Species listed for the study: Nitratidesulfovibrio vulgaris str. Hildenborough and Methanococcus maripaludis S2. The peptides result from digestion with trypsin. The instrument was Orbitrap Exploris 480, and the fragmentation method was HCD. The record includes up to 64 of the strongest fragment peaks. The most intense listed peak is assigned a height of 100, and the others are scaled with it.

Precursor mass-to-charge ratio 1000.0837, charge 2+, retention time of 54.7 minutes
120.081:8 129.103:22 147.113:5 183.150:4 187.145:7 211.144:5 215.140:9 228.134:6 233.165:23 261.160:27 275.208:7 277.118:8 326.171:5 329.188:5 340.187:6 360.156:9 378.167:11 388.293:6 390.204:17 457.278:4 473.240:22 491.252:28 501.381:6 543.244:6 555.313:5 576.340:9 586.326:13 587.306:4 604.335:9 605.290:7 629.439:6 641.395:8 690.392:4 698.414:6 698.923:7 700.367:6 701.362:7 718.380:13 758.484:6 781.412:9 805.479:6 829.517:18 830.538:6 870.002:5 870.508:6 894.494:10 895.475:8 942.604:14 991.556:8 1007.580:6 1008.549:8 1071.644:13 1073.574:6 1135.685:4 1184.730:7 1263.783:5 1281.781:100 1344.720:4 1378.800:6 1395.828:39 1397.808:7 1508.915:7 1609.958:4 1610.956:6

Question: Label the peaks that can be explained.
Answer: 147.113 = y1; 275.208 = y2; 388.293 = y3; 501.381 = y4; 629.439 = y5; 758.484 = y6; 829.517 = y7; 942.604 = y8; 1071.644 = y9; 1184.730 = y10; 1281.781 = y11; 641.395 = y11(2+); 1395.828 = y12; 698.414 = y12(2+); 1508.915 = y13; 1609.958 = y14; 805.479 = y14(2+); 870.002 = y15(2+); 261.160 = b2; 390.204 = b3; 491.252 = b4; 604.335 = b5; 718.380 = b6; 129.103 = y1-H2O; 1378.800 = y12-NH3; 473.240 = b4-H2O; 586.326 = b5-H2O; 700.367 = b6-H2O; 233.165 = a2; 576.340 = a5; 183.150 = PL-CO internal; 187.145 = TL-CO internal; 211.144 = PL internal; 215.140 = TL internal; 228.134 = LN internal; 277.118 = FE internal; 340.187 = PLE internal; 360.156 = FET-H2O internal; 378.167 = FET internal; 120.081 = immonium F; 870.508 = y15(2+) isotope; 1610.956 = y14 isotope

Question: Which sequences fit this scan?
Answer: IFETLNPLEIAEQILKK
Confidence in the match: confident, 99%

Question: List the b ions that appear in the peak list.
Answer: b2, b3, b4, b5 and b6.

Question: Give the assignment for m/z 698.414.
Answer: The peak at m/z 698.414 is the ion y12(2+), which here means the last 12 residues (NPLEIAEQILKK), charge 2+.